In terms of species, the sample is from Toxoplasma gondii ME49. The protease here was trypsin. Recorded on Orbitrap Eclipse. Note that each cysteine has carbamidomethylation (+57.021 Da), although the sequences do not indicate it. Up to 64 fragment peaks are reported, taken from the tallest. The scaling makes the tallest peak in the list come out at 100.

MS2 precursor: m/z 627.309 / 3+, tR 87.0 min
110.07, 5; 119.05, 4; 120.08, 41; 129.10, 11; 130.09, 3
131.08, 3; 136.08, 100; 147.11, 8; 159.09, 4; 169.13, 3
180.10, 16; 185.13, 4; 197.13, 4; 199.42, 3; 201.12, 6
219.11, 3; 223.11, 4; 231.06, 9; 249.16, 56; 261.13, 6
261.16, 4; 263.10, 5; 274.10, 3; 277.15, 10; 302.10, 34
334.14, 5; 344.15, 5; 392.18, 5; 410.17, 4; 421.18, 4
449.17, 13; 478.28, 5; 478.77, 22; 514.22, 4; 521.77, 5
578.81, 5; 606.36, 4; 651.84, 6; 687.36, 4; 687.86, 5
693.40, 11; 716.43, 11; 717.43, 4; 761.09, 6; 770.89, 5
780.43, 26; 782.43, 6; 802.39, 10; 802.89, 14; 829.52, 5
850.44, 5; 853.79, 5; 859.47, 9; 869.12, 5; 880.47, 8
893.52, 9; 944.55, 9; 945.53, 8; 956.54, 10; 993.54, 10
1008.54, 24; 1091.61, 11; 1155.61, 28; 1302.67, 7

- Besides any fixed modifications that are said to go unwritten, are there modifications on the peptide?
  Yes. To be listed: oxidation on M13.

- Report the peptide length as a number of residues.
  16 residues long.

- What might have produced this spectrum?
  YLDDAFFDLSSAM[Oxidation]LKK [99%]

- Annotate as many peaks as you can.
  - y1, 147.11
- y5, 606.36
- y6, 693.40
- y7, 780.43
- y8, 893.52
- y9, 1008.54
- y10, 1155.61
- y11, 1302.67
- y11^2, 651.84
- y12^2, 687.36
- y14^2, 802.39
- b2, 277.15
- b3, 392.18
- y1-H2O, 129.10
- y1-NH3, 130.09
- y7-CH4SO, 716.43
- y9-CH4SO, 944.55
- y10-CH4SO, 1091.61
- a2, 249.16
- internal LS, 201.12
- internal AF, 219.11
- internal DD, 231.06
- internal M[Oxidation]L, 261.13
- internal FD, 263.10
- internal DDA, 302.10
- internal DAF, 334.14
- internal LDD, 344.15
- internal FFD, 410.17
- internal DDAF, 449.17
- imm F, 120.08
- imm Y, 136.08
- y14^2 13C, 802.89

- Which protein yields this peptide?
  Ankyrin repeat-containing protein (TGME49_216680, S8EQB0), residues 307 to 322.

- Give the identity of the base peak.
  m/z 136.08 is identified as imm Y, representing the immonium ion of tyrosine.